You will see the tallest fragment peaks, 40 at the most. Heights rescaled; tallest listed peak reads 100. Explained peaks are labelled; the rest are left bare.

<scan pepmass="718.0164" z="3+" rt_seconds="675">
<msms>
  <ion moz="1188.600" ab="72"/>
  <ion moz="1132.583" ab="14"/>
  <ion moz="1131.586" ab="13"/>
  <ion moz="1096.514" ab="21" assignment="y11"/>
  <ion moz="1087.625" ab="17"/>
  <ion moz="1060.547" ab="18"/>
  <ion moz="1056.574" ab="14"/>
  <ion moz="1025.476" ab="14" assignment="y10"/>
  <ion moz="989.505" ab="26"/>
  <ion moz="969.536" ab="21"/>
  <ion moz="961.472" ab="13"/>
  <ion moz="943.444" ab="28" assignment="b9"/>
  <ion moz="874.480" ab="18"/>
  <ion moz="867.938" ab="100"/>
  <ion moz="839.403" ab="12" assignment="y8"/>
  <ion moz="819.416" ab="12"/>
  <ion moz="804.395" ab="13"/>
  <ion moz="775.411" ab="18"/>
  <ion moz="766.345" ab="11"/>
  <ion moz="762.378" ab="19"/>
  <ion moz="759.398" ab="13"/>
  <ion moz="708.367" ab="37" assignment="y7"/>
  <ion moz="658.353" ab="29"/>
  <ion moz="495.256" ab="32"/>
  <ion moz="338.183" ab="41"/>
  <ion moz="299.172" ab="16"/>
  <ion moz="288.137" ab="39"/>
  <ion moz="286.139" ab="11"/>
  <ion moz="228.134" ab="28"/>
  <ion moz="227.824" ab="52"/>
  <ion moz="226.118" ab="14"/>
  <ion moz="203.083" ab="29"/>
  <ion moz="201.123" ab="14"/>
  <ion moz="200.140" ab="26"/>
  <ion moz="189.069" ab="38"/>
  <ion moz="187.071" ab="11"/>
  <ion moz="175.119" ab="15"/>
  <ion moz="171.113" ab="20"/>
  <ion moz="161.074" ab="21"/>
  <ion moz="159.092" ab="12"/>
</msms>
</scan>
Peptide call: ESKGQLDANIADAMGFGSVNK, 0.45 / ESKGQIDANIADAMGFGSVNK, 0.45
Precursor neutral mass: 2151.027 Da

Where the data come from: enzyme=trypsin. Spectra were acquired on Orbitrap Exploris 240.